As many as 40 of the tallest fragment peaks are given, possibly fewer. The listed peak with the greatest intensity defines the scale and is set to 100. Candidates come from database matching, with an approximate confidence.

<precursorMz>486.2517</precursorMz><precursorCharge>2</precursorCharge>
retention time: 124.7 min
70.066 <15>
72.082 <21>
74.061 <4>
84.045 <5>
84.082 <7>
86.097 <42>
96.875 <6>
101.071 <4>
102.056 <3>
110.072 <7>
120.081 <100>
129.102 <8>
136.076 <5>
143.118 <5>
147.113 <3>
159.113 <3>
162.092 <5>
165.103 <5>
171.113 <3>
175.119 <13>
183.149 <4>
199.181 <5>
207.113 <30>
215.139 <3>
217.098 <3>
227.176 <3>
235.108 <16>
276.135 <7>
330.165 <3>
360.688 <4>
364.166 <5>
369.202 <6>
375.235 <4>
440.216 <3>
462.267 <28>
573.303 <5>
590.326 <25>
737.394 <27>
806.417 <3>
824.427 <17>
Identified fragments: 175.119 -> y1; 375.235 -> y3; 462.267 -> y4; 590.326 -> y5; 737.394 -> y6; 369.202 -> y6++; 824.427 -> y7; 235.108 -> b2; 573.303 -> y5-NH3; 360.688 -> y6-NH3++; 806.417 -> y7-H2O; 217.098 -> b2-H2O; 364.166 -> b3-H2O; 207.113 -> a2; 276.135 -> int FQ; 84.045 -> Imm-Q-NH3; 86.097 -> Imm-L/I; 101.071 -> Imm-Q; 120.081 -> Imm-F
Assignment: FSFQSSIR
Confidence in the match: 0.99
Next best: none in contention
Chemical formula: C44H66N12O13 | Calculated mass: 970.4872 Da | Precursor error: +1.7 ppm | Explained intensity: 74% | Measured neutral mass: 970.489 Da | Order taken from the database: S6-I7

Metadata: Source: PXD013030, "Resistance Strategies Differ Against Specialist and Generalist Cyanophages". Sample conditions: organism: Synechococcus; treatment: cyanophage infection. The proteins underwent trypsin digestion. These are HCD spectra acquired on Q Exactive.